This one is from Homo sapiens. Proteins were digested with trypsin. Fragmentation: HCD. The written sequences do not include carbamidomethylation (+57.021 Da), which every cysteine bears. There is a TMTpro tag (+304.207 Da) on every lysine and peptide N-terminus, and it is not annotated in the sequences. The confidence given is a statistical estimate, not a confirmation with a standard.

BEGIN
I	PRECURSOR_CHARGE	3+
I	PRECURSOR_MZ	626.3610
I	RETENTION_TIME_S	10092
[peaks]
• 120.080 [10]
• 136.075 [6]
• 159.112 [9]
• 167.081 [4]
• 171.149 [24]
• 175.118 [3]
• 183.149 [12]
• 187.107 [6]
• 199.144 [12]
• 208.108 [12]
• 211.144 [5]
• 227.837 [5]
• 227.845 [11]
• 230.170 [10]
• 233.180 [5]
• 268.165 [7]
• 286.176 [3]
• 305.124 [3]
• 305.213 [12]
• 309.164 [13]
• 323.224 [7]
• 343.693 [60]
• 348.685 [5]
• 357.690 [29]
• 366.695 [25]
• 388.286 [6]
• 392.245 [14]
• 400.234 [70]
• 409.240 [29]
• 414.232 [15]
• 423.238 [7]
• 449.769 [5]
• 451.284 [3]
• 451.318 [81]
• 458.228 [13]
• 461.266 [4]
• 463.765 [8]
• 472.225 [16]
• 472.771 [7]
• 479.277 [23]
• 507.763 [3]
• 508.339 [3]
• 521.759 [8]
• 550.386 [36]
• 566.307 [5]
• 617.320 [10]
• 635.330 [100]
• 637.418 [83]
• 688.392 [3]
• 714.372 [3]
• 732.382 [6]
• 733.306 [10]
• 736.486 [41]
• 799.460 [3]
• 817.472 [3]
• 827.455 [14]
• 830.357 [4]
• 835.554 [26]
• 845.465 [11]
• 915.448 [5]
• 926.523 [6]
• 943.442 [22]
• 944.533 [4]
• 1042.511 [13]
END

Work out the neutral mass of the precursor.
With 1.00728 as the proton mass, (m/z − 1.00728) × 3 = 1876.061 Da.

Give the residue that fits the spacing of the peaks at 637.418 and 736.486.
The gap equals 99.068 and corresponds to valine (V), which has a residue mass of 99.068.

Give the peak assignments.
451.32: y1 +K | 550.39: y2 +V | 637.42: y3 +S | 736.49: y4 +V | 835.55: y5 +V | 392.25: b1 +S | 479.28: b2 +S | 566.31: b3 +S | 733.31: b4 +S[Phospho] | 830.36: b5 +P | 943.44: b6 +L | 1042.51: b7 +V | 461.27: b2-H2O | 635.33: b4-H3PO4 | 732.38: b5-H3PO4 | 845.47: b6-H3PO4 | 944.53: b7-H3PO4 | 451.28: a2 | 915.45: a6 | 159.11: int. VS-CO | 171.15: int. VV-CO | 183.15: int. PL-CO | 187.11: int. VS | 199.14: int. VV | 211.14: int. PL | 268.17: int. VVS-H2O | 286.18: int. VVS | 305.21: intact tag

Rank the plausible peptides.
SSSS[Phospho]PLVVVSVK (98%)

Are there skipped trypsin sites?
None.

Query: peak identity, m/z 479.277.
Peak m/z 479.277 -> b2: the first 2 residues (SS), charge 1+.